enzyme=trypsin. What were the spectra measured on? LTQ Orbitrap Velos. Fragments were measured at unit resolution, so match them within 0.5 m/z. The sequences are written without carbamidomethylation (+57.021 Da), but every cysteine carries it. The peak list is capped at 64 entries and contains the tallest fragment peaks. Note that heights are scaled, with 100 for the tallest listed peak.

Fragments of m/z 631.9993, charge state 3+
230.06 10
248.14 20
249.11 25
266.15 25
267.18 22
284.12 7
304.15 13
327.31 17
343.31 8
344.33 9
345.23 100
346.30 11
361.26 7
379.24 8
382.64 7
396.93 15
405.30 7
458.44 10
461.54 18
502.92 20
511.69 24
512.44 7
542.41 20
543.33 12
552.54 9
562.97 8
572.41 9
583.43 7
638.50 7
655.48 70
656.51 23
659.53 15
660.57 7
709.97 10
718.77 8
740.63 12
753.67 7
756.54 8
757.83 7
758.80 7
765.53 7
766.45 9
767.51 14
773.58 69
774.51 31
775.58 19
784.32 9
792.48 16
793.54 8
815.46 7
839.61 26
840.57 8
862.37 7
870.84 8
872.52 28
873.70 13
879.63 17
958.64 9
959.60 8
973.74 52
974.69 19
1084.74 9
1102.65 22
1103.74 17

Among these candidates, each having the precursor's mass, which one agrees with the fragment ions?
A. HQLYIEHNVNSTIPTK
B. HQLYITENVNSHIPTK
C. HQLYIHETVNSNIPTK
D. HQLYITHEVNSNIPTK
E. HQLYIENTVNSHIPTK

Candidate C: HQLYIHETVNSNIPTK.

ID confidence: confident
What each peak is:
y2 +TK	248.14
y3 +P	345.23
y4 +I	458.44
y5 +N	572.41
y6 +S	659.53
y7 +N	773.58
y8 +V	872.52
y9 +T	973.74
y10 +E	1102.65
b2 +HQ	266.15
b3 +L	379.24
b4 +Y	542.41
b5 +I	655.48
b6 +H	792.48
b6(2+)	396.93
b7(2+) +E	461.54
b12(2+)	718.77
y3-H2O	327.31
y7-NH3	756.54
b2-NH3	249.11
b3-H2O	361.26
b5-NH3	638.50
b8-H2O(2+)	502.92
b12-H2O(2+)	709.97
b13-H2O(2+)	766.45
b5 isotope	656.51
y6 isotope	660.57
y7 isotope	774.51
b6 isotope	793.54
y8 isotope	873.70
y9 isotope	974.69
y10 isotope	1103.74